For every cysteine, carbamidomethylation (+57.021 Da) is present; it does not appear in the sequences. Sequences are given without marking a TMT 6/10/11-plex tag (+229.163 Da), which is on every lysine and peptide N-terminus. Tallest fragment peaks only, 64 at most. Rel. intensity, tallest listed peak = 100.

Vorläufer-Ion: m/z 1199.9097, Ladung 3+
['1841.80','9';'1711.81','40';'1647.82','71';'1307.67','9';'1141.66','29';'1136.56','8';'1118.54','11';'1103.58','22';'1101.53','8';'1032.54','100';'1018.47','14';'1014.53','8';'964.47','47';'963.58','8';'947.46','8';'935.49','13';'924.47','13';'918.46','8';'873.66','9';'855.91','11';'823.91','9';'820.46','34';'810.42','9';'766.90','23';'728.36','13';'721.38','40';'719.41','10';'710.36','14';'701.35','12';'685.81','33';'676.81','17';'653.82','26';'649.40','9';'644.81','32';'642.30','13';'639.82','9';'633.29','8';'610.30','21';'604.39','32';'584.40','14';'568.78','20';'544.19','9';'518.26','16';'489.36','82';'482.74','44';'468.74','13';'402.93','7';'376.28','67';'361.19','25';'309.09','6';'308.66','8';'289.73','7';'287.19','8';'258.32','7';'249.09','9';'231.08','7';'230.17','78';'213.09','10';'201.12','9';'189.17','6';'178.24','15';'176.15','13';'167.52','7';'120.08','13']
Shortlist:
1) YRGDQDATM[+15.9949]SILDISM[+15.9949]MTGFAPDTDDLK: possible
2) YRGDQDATM[+15.9949]SILDISMM[+15.9949]TGFAPDTDDLK: possible
Too few site-determining ions to place the modification firmly.
Annotated peaks (first sequence):
201.12  internal SI
213.09  internal PD
230.17  tag ion
231.08  internal TM[+15.9949]-H2O
249.09  internal TM[+15.9949]
361.19  b4^2
376.28  y1
482.74  b6^2
489.36  y2
518.26  b7^2
544.19  internal PDTDD
568.78  b8^2
604.39  y3
633.29  b9-H2O^2
642.30  b9^2
676.81  b10-H2O^2
685.81  b10^2
719.41  y4
721.38  b4
820.46  y5
918.46  y6-NH3
935.49  y6
964.47  b6
1014.53  y7-H2O
1018.47  b7-NH3
1032.54  y7
1103.58  y8
1118.54  b8-H2O
1136.56  b8
1307.67  y10
1647.82  b13-CH4SO
1711.81  b13

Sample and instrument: Sample organism: Homo sapiens. Proteolysis: trypsin. MS used: Q Exactive.